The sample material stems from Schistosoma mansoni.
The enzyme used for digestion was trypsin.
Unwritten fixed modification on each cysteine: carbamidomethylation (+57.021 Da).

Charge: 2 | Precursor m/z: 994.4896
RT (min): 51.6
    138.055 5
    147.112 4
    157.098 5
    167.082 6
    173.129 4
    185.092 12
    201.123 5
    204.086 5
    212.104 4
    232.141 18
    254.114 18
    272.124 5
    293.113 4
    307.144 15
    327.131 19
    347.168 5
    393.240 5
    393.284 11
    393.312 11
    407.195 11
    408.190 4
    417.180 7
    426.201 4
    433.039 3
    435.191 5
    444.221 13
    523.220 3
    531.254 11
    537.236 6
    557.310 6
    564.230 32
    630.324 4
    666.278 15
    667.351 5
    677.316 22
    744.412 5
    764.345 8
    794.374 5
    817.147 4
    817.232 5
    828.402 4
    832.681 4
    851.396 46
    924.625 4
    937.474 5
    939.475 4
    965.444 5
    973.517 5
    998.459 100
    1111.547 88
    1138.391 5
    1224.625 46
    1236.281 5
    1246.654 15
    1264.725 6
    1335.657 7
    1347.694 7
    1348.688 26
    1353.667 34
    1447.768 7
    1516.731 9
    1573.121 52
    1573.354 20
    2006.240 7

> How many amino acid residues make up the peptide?
A total of 17 residues.

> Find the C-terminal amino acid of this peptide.
It is lysine (K).

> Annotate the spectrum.
147.112 is y1 | 157.098 is internal SP-CO | 167.082 is internal SP-H2O | 173.129 is a2 | 185.092 is internal SP | 201.123 is b2 | 254.114 is internal SPS-H2O | 272.124 is internal SPS | 293.113 is internal YE | 307.144 is y2 | 408.190 is y3 | 435.191 is internal PSSY | 537.236 is y4 | 564.230 is internal PSSYE | 666.278 is y5 | 677.316 is internal PSSYEI | 764.345 is b7 | 794.374 is y6 | 851.396 is y7 | 998.459 is y8 | 1111.547 is y9 | 1224.625 is y10 | 1335.657 is y11-H2O | 1353.667 is y11 | 1516.731 is y12

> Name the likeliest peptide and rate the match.
LSPSSYEIIFGKEETCK
Confidence in the match: 0.99